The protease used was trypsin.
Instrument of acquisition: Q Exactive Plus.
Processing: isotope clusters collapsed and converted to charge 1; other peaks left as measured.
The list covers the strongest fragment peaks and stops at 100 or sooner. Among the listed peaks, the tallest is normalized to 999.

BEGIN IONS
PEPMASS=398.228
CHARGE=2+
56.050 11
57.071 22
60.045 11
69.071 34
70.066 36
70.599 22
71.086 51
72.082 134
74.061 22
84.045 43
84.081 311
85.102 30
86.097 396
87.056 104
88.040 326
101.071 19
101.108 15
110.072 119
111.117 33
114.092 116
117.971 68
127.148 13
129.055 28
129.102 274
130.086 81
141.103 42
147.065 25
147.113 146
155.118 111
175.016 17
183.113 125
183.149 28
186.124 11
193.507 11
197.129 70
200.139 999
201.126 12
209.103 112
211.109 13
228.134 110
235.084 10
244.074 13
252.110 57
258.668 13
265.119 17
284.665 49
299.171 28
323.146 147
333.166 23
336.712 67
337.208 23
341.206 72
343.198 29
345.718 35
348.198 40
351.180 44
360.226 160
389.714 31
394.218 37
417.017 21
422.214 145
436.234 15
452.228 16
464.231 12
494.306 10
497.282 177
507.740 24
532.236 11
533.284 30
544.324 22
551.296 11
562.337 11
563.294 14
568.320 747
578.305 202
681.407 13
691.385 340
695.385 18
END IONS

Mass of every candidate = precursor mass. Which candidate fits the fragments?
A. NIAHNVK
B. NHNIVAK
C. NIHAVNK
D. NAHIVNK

Candidate A.

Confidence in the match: 95%
Assignments: 72.082 [imm. V]; 84.081 [imm. K-NH3]; 86.097 [imm. L/I]; 87.056 [a1+]; 101.108 [imm. K]; 110.072 [imm. H]; 129.102 [y1-H2O+]; 130.086 [y1-NH3+]; 147.113 [y1+]; 200.139 [a2+]; 209.103 [internal-AH]; 211.109 [b2-NH3+]; 228.134 [b2+]; 252.110 [internal-HN]; 284.665 [y5++]; 299.171 [b3+]; 323.146 [internal-AHN]; 341.206 [y6++]; 343.198 [y3-NH3+]; 351.180 [internal-HNV]; 360.226 [y3+]; 389.714 [p-NH3++]; 422.214 [internal-AHNV]; 436.234 [b4+]; 497.282 [y4+]; 551.296 [y5-NH3+]; 568.320 [y5+]; 681.407 [y6+]